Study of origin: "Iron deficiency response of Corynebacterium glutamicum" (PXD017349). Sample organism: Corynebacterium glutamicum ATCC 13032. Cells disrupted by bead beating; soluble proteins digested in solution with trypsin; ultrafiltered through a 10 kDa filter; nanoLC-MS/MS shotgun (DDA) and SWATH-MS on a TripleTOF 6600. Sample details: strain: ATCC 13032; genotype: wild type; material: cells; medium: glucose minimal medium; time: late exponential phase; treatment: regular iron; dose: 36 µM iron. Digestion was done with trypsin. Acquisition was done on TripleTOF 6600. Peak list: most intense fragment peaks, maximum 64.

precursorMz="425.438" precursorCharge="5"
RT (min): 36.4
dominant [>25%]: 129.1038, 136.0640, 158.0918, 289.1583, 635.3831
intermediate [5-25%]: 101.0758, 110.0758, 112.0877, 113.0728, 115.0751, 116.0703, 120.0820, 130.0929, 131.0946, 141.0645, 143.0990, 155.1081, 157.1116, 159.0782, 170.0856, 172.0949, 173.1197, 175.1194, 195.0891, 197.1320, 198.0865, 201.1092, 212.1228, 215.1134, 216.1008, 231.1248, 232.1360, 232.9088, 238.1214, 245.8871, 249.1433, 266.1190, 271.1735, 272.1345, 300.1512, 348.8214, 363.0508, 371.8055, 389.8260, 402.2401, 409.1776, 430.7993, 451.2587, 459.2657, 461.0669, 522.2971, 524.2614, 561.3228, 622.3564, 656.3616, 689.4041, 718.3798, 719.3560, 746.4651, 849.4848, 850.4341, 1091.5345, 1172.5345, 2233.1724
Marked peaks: 157.1116 -> b3^2+ | 158.0918 -> y1-17 | 175.1194 -> y1 | 215.1134 -> y2-17 | 232.1360 -> y2 | 272.1345 -> y3-17 | 289.1583 -> y3 | 402.2401 -> y4 | 409.1776 -> HGVD internal | 459.2657 -> y5 | 689.4041 -> b6-18 | 718.3798 -> y8
Putative peptide: KLAEKHGVDLNTVTGTGIGGR, high, 90%
Modifications: none
Calculated monoisotopic mass: 2122.1495 Da
Intensity explained: 28%
Cleavages seen: 7 of 20
Protein match: Dihydrolipoyllysine-residue acetyltransferase component of pyruvate dehydrogenase complex (aceF, Q8NNJ2)
Protein's organism: Corynebacterium glutamicum